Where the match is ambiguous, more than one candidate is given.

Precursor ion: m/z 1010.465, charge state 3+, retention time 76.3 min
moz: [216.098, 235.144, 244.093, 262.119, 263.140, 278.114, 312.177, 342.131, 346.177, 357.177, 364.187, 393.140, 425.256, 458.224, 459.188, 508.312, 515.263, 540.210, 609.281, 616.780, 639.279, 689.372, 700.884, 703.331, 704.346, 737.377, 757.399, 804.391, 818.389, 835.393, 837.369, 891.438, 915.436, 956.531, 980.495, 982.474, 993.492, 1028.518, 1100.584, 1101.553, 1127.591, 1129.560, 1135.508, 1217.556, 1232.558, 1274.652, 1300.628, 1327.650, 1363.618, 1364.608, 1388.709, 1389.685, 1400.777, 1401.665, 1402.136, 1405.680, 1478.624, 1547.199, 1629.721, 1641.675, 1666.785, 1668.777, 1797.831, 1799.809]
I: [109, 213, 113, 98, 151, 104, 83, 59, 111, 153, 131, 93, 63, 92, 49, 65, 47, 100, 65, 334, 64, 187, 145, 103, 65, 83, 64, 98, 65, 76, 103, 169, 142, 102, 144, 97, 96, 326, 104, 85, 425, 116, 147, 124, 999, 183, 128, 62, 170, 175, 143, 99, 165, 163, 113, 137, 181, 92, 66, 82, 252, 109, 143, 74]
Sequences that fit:
1) GMDIERVNIVFNYDMPEDSDTYLHR | very strong, 99%
PTMs: none | Formula: C131H197N35O44S2 | Theoretical neutral mass: 3028.3695 Da | Explained intensity: 53% | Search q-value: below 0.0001 | Residues whose order the peaks leave open: G1-N8, E17-D18, T21-Y22, H24-R25
Assigned peaks:
mz,ion
1232.558,y10
1127.591,b10
616.780,y10++
1028.518,b9
1666.785,b14
689.372,y5
1274.652,b11
1478.624,y12
1363.618,y11
891.438,y7
1135.508,y9
1388.709,b12
1797.831,b15
915.436,b8
278.114,internal NY
540.210,internal FNYD
262.119,internal FN
804.391,y6
393.140,internal NYD
458.224,b8++
312.177,y2
1641.675,y13
425.256,y3
342.131,internal PED
515.263,internal TYLH

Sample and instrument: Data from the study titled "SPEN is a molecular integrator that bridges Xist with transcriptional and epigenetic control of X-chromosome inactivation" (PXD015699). Sampled organism(s): Mus musculus. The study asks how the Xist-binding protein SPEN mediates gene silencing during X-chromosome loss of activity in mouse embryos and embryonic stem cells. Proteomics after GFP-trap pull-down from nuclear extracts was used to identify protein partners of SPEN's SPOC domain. Digest: trypsin. MS2 spectra: HCD, acquired on Q Exactive HF-X.